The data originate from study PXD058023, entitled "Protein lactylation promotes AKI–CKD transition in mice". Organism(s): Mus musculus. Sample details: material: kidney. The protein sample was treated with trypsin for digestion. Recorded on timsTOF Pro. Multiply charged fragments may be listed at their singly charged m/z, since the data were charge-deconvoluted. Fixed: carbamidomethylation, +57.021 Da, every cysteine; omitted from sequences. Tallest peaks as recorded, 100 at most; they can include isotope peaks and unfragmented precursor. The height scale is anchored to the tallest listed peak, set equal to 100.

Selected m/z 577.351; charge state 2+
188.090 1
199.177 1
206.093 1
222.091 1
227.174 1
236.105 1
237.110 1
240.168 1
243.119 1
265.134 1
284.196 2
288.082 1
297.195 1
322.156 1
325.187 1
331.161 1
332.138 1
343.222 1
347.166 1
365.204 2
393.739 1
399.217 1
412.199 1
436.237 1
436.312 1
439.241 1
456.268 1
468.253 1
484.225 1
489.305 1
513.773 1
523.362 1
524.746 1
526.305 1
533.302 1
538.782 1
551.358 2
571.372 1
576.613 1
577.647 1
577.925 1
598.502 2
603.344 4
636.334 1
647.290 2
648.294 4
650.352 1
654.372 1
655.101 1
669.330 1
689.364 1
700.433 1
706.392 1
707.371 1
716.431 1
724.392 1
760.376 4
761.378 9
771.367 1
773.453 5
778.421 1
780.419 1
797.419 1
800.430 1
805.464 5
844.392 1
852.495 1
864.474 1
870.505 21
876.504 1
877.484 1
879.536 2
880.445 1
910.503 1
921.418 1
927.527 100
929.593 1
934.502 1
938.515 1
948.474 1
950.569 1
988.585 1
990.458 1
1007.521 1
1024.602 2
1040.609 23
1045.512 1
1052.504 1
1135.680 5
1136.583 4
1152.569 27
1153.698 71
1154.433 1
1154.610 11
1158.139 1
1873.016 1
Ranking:
  ILGPGLNK[+86.0368]AGK | 0.90
Mods: hydroxyisobutyrylation on K8; Formula: C52H92N14O15; Calculated monoisotopic mass: 1152.6867 Da; Share of listed intensity explained: 64%; Bond coverage: 9 of 10; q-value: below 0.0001; Protein match: Large ribosomal subunit protein uL1 (Rpl10a, P53026); Protein positions: 123-133; Measured neutral mass: 1152.687 Da
Fragment annotation: {"927.527": "y9", "1153.698": "parent", "1040.609": "y10", "870.505": "y8", "773.453": "y7", "603.344": "y5", "551.358": "b6", "284.196": "b3", "879.536": "b8", "910.503": "y9-NH3", "716.431": "y6", "523.362": "a6", "227.174": "b2", "489.305": "y4", "950.569": "b9", "325.187": "internal LGPG", "199.177": "a2"}